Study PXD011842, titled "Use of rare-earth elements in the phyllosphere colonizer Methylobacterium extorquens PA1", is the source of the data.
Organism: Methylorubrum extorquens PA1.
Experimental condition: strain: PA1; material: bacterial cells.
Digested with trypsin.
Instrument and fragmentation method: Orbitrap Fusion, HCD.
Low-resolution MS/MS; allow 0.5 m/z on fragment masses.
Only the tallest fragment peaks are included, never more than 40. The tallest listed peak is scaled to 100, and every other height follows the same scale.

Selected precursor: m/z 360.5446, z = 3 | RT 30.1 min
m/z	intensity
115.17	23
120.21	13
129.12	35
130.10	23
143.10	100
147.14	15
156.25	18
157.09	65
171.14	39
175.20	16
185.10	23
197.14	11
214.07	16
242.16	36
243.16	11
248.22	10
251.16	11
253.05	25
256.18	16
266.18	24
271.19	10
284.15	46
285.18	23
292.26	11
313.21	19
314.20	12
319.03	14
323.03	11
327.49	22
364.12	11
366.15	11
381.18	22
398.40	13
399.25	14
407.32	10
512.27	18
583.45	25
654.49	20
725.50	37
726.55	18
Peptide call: LAAVAAAIDHK (99%)
Modifications: none
Elemental formula: C48H82N14O14
Calculated monoisotopic mass: 1078.6135 Da
Error: -1.4 ppm
Share of listed intensity explained: 43%
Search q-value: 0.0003
Residues the ladder does not order: L1-A2
Peak annotations:
y1	147.14
y2	284.15
y3	399.25
y4	512.27
y5	583.45
y5++	292.26
y6	654.49
y7	725.50
b2	185.10
b3	256.18
y1-H2O	129.12
y2-H2O	266.18
y3-H2O	381.18
a2	157.09
y7 M+1	726.55